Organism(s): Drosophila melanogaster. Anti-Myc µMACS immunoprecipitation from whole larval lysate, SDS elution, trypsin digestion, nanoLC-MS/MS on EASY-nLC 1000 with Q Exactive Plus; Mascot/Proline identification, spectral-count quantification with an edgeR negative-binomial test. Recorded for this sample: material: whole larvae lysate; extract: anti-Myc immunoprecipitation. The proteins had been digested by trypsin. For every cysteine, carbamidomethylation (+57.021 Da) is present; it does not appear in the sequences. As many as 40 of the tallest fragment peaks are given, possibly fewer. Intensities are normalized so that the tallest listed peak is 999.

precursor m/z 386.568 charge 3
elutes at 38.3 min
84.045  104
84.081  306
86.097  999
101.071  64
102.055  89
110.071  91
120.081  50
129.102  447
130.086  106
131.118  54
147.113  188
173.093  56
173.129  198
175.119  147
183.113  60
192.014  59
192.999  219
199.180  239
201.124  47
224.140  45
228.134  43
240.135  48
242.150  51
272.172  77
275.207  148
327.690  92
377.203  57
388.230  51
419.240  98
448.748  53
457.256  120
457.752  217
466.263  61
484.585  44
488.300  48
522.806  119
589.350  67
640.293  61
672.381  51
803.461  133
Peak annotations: 147.11: y1, 275.21: y2, 803.46: y7, 466.26: y8^2+, 522.81: y9^2+, 129.10: y1-H2O, 130.09: y1-NH3, 457.26: y8-H2O^2+, 457.75: y8-NH3^2+, 199.18: a2, 242.15: internal-LQ, 84.05: imm E-H2O, 84.08: imm K-NH3, 86.10: imm L/I, 101.07: imm Q, 102.06: imm E
Top hit: LLQGVEKDKK, probability 99%
Mods: none
Molecular formula: C51H92N14O16
Monoisotopic mass: 1156.6816 Da
Intensity explained: 65%
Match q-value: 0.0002
Order not shown by the fragments: G4-D8